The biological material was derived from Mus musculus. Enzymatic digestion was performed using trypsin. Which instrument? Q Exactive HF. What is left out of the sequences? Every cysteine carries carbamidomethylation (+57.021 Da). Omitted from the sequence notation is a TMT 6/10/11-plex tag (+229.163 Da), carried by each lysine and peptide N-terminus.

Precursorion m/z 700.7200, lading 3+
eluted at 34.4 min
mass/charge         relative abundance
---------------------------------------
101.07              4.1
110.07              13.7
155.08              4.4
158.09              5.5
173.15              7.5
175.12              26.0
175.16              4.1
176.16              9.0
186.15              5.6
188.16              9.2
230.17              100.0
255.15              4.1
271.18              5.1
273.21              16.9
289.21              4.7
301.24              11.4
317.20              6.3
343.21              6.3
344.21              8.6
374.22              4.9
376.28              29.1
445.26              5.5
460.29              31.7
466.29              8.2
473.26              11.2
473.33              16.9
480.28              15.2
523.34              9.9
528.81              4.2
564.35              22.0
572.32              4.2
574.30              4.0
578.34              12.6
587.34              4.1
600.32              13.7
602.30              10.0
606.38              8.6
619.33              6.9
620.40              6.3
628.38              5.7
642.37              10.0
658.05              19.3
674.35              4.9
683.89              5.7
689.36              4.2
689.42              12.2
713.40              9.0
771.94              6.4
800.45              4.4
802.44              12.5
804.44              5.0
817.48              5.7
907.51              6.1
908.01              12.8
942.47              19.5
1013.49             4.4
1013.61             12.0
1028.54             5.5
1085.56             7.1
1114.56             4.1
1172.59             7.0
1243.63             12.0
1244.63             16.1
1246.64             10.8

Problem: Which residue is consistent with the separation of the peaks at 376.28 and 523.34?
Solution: The spacing comes out at 147.06. That corresponds to phenylalanine (F), residue mass 147.07.

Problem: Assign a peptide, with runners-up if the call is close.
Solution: {"NEEKPVQM(+15.99)M(+15.99)FK": 0.99}

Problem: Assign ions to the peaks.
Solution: [(376.28, "y1"), (523.34, "y2"), (344.21, "b1"), (473.26, "b2"), (602.30, "b3"), (480.28, "b4++"), (528.81, "b5++"), (578.34, "b6++"), (642.37, "b7++"), (606.38, "y3-CH4SO"), (445.26, "a2"), (574.30, "a3"), (101.07, "immonium Q"), (230.17, "tag ion")]

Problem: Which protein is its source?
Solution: Serpin B6 (Serpinb6, Q60854), residues 194 to 204; it is shared, with other genes numbering 1.

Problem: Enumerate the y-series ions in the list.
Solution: y1 and y2.